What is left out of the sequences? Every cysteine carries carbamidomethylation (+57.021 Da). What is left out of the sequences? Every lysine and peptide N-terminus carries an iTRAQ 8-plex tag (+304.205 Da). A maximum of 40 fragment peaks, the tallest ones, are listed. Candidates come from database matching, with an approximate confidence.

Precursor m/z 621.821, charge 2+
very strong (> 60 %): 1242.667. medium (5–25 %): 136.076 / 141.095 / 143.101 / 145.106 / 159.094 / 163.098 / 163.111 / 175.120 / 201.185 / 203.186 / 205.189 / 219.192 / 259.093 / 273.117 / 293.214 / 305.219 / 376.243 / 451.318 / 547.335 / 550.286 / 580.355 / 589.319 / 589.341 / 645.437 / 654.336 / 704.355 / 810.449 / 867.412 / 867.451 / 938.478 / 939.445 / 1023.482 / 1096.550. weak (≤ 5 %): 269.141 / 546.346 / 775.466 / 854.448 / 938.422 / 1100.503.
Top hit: AYDVTVDR
Confidence in the match: firm, 99%
Modifications: only the fixed ones
Chemical formula: C47[13C]7H87N14[15N]O18
Bond coverage: 5 of 7
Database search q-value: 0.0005
Protein: Cyclic phosphodiesterase (Ahy_B03g061660, A0A444ZRF3)
Protein positions: 67-74
Protein's organism: Arachis hypogaea
Interpreted peaks: 136.076 -> Imm-Y, 175.120 -> y1, 273.117 -> y2-NH3, 376.243 -> b1, 589.341 -> y5, 654.336 -> b3, 704.355 -> y6, 854.448 -> b5, 867.412 -> y7

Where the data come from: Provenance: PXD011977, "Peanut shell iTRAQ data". The sample derives from Arachis hypogaea. Recorded for this sample: run type: fraction series; material: shell; extract: high-pH reversed-phase peptide fraction; itraq channels: mixed treatment conditions. Proteins were cut into peptides with trypsin. Spectra from TripleTOF 5600.